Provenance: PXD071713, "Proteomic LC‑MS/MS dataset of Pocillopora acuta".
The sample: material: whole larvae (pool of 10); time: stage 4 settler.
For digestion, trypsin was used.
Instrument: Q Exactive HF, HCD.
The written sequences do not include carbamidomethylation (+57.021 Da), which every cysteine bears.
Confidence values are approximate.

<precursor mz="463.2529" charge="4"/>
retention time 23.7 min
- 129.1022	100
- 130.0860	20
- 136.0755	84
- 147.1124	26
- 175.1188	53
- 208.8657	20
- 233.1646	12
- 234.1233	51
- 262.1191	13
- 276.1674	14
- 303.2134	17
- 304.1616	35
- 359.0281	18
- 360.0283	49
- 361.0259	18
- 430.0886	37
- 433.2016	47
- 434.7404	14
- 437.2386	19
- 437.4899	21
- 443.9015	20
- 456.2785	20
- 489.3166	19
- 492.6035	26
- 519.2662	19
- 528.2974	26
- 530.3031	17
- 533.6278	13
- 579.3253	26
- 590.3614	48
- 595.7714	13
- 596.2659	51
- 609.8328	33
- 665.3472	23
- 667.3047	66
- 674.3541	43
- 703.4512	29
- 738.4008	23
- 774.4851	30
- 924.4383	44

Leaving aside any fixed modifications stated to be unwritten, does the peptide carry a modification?
None.

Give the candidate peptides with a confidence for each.
NFLKEYGSHAITSVKR (confidence 99%)

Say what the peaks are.
mz,ion
175.1188,y1
303.2134,y2
489.3166,y4
590.3614,y5
703.4512,y6
774.4851,y7
456.2785,y8^2
528.2974,y10^2
609.8328,y11^2
674.3541,y12^2
738.4008,y13^2
492.6035,y13^3
530.3031,y14^3
579.3253,y15^3
434.7404,y15^4
262.1191,b2
665.3472,y12-H2O^2
234.1233,a2
136.0755,immonium Y
Another precursor seems to contribute: KHEAIETDIM(+15.99)AYEER, 4+, precursor 463.47. Ions: y2 304.1616, y3 433.2016, y4 596.2659, y5 667.3047, b8 924.4383